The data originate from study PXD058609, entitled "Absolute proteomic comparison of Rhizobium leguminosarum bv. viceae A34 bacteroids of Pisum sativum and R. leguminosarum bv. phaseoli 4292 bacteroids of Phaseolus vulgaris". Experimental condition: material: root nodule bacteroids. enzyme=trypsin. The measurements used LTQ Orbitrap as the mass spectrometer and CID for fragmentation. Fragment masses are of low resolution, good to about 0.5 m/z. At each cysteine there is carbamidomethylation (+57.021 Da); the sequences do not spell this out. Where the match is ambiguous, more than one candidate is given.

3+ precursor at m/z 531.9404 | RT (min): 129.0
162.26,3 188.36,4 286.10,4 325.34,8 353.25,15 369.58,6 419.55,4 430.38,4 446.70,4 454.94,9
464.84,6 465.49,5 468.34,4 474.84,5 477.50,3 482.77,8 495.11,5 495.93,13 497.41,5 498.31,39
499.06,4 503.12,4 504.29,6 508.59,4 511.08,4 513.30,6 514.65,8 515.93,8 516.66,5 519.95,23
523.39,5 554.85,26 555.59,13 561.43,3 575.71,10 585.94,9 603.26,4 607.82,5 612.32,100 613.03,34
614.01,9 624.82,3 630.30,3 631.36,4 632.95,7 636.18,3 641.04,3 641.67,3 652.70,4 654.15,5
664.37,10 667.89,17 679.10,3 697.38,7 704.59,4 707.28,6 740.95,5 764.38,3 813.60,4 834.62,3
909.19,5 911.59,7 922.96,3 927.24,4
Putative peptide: EAGIDLSAVAGSGPHGR
Confidence: firm
Competing matches: none
Modifications: none | Formula: C66H108N22O24 | Precursor mass error: +5.4 ppm | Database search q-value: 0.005 | Source protein: Acetyltransferase component of pyruvate dehydrogenase complex (GFL91_05085, A0A4R0BS59) | Protein positions: 149-165 | Neutral mass: 1592.799 Da
Fragment matches: 523.39 y5 | 454.94 y10++ | 498.31 y11++ | 554.85 y12++ | 612.32 y13++ | 697.38 y15++ | 353.25 b4-H2O